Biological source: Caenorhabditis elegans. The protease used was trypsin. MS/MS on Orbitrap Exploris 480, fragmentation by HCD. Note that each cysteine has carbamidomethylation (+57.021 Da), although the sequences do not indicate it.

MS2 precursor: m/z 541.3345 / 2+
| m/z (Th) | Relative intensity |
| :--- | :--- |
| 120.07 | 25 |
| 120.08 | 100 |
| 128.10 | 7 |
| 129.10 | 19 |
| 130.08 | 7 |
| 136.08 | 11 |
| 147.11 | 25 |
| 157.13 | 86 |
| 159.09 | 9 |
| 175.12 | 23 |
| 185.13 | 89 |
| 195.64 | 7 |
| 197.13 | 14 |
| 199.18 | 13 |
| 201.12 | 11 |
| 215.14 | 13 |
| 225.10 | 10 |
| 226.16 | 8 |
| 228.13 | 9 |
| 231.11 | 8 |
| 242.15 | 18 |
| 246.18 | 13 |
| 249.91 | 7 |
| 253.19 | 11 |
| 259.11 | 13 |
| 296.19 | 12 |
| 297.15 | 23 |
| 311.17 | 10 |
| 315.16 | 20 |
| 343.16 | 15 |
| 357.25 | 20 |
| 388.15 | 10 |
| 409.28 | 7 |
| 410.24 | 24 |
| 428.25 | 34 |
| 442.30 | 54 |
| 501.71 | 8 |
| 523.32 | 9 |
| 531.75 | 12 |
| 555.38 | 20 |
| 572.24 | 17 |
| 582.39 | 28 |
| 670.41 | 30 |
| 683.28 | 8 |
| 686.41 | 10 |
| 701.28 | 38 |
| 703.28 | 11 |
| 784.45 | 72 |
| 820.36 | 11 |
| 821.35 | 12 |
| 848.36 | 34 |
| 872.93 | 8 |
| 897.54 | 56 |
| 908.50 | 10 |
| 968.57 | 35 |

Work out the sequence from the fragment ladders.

Precursor record: m/z 541.3345 | charge 2+ | neutral mass 1080.654 Da.

y series from the C-terminal end, starting value H2O + H+ (19.018):
y1 147.11: +128.09 = K
y2 246.18: +99.07 = V
y4 442.30: +196.12 = a mass that would fit P + V
y5 555.38: +113.08 = L/I
y6 670.41: +115.03 = D
y7 784.45: +114.04 = N
y8 897.54: +113.09 = L/I
y9 968.57: +71.03 = A
Delta mass, final y ion to intact peptide (MH+): 113.09 = L/I

What the steps support is LALNDL[196.12]VK; they leave the rest open. L stands for leucine or isoleucine, which have the same mass.

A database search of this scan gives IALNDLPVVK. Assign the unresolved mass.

- PV: calculated 196.121, observed 196.12
Peptide mass: 1080.654 Da (calculated).

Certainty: secure
Fragment assignments:
147.11  y1
246.18  y2
442.30  y4
555.38  y5
670.41  y6
784.45  y7
897.54  y8
968.57  y9
185.13  b2
129.10  y1-H2O
130.08  y1-NH3
157.13  a2
197.13  internal-PV
228.13  internal-LN
296.19  internal-PVV
343.16  internal-LND